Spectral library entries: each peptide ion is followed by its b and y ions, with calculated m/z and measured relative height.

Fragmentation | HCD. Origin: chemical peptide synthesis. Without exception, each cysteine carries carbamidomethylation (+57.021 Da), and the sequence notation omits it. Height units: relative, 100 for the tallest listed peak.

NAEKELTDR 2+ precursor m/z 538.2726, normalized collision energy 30
- 175.119|96.19 "y1"
- 186.087|59.67 "b2"
- 315.130|35.86 "b3"
- 381.211|27.71 "y6(2+)"
- 391.194|30.91 "y3"
- 445.733|44.07 "y7(2+)"
- 481.251|51.42 "y8(2+)"
- 504.278|66.94 "y4"
- 633.320|100.00 "y5"
- 761.415|84.72 "y6"
- 890.458|66.21 "y7"
- 901.426|13.49 "b8"

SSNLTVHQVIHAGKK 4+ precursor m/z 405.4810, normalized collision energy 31
- 147.113|22.18 "y1"
- 175.071|34.33 "b2"
- 270.666|11.66 "y5(2+)"
- 275.208|4.58 "y2"
- 289.114|1.62 "b3"
- 327.208|1.76 "y6(2+)"
- 332.229|16.69 "y3"
- 339.870|11.04 "y9(3+)"
- 372.893|9.35 "y10(3+)"
- 403.266|36.21 "y4"
- 406.575|8.85 "y11(3+)"
- 440.772|7.81 "y8(2+)"
- 444.270|9.20 "y12(3+)"
- 482.284|2.05 "y13(3+)"
- 509.301|100.00 "y9(2+)"
- 511.295|1.43 "y14(3+)"
- 540.325|36.96 "y5"
- 558.835|27.15 "y10(2+)"
- 609.359|48.27 "y11(2+)"
- 653.409|21.85 "y6"
- 665.901|20.64 "y12(2+)"
- 752.478|21.72 "y7"
- 880.536|26.46 "y8"
- 1017.595|7.33 "y9"

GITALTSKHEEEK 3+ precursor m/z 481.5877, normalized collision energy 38
- 147.113|41.02 "y1"
- 171.113|55.03 "b2"
- 272.160|14.39 "b3"
- 276.155|37.79 "y2"
- 336.153|12.83 "y5(2+)"
- 343.198|2.79 "b4"
- 400.201|9.99 "y6(2+)"
- 405.198|17.05 "y3"
- 443.717|20.29 "y7(2+)"
- 494.241|54.00 "y8(2+)"
- 534.241|40.99 "y4"
- 550.783|47.14 "y9(2+)"
- 586.301|31.64 "y10(2+)"
- 636.825|30.91 "y11(2+)"
- 671.299|100.00 "y5"
- 799.394|30.35 "y6"
- 886.427|64.89 "y7"
- 987.474|87.30 "y8"
- 1100.558|27.54 "y9"

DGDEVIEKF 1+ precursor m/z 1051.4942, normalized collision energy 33
- 166.086|1.67 "y1"
- 173.056|6.83 "b2"
- 288.083|47.73 "b3"
- 294.181|42.36 "y2"
- 417.125|100.00 "b4"
- 423.224|21.14 "y3"
- 516.194|76.12 "b5"
- 536.308|16.25 "y4"
- 629.278|11.46 "b6"
- 635.376|5.62 "y5"
- 758.320|4.28 "b7"
- 764.419|3.56 "y6"
- 936.467|3.03 "y8"

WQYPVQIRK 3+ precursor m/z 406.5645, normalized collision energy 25
- 147.113|4.82 "y1"
- 208.653|1.82 "y3(2+)"
- 272.682|4.32 "y4(2+)"
- 303.214|8.86 "y2"
- 315.145|17.77 "b2"
- 322.216|3.44 "y5(2+)"
- 370.742|100.00 "y6(2+)"
- 416.298|37.52 "y3"
- 452.274|99.17 "y7(2+)"
- 478.208|15.05 "b3"
- 516.303|23.27 "y8(2+)"
- 536.290|2.86 "b8(2+)"
- 544.357|76.56 "y4"
- 575.261|9.78 "b4"
- 643.425|17.74 "y5"
- 674.330|2.91 "b5"
- 740.478|46.41 "y6"
- 903.541|0.72 "y7"